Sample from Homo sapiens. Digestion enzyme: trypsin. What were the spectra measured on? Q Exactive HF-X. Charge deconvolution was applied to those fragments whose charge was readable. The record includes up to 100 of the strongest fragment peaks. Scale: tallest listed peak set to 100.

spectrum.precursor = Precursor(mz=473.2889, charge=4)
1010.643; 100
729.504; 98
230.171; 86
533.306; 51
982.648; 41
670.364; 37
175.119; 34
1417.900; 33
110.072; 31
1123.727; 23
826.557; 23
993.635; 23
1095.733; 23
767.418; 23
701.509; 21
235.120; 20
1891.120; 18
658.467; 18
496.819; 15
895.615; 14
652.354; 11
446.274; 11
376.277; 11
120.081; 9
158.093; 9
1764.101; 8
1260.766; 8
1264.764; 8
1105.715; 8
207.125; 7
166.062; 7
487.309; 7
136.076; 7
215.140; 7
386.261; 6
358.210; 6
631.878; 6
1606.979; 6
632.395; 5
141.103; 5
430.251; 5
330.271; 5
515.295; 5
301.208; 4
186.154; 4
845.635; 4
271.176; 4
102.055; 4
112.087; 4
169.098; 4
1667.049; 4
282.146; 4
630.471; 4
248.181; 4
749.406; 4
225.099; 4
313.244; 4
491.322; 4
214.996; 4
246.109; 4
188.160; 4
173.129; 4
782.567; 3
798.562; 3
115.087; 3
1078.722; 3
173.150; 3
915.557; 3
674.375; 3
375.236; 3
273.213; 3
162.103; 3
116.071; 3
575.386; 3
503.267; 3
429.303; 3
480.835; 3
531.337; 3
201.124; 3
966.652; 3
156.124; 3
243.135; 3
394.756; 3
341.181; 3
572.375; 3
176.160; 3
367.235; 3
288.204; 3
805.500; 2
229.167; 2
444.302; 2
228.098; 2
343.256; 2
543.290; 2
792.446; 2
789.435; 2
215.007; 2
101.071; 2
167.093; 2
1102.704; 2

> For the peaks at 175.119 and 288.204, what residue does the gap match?
Observed 113.085, residue mass 113.084, matched to leucine or isoleucine (L/I).

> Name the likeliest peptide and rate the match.
(tmt)-AK(tmt)APPSLPHSASLR [99%]

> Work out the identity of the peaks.
110.072 = H immonium, 112.087 = R-NH3 immonium, 141.103 = internal-AP-CO, 158.093 = y1-NH3+, 169.098 = internal-AP, 173.129 = internal-SL-CO, 175.119 = y1+, 201.124 = internal-SL, 207.125 = internal-PH-CO, 225.099 = internal-HS, 228.098 = internal-SAS-H2O, 230.171 = cleaved tag, 235.120 = internal-PH, 246.109 = internal-SAS, 271.176 = y2-NH3+, 273.213 = a1+, 282.146 = internal-PPS, 288.204 = y2+, 301.208 = b1+, 358.210 = y3-NH3+, 375.236 = y3+, 429.303 = internal-K(tmt)A, 446.274 = y4+, 496.819 = b6-H2O++, 515.295 = y5-H2O+, 533.306 = y5+, 630.471 = a2+, 652.354 = y6-H2O+, 658.467 = b2+, 670.364 = y6+, 701.509 = a3+, 729.504 = b3+, 749.406 = y7-H2O+, 767.418 = y7+, 798.562 = a4+, 826.557 = b4+, 982.648 = a6+, 1010.643 = b6+, 1095.733 = a7+, 1105.715 = b7-H2O+, 1123.727 = b7+

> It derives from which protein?
Ras GTPase-activating protein nGAP (RASAL2, Q9UJF2), residues 882 to 895.

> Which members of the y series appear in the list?
y1, y2, y3, y4, y5, y6 and y7.

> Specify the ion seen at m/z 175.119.
m/z 175.119: y1+, the last residue (R), charge 1+.

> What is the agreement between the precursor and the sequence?
We calculate m/z 473.2886, so the error is +0.7 ppm.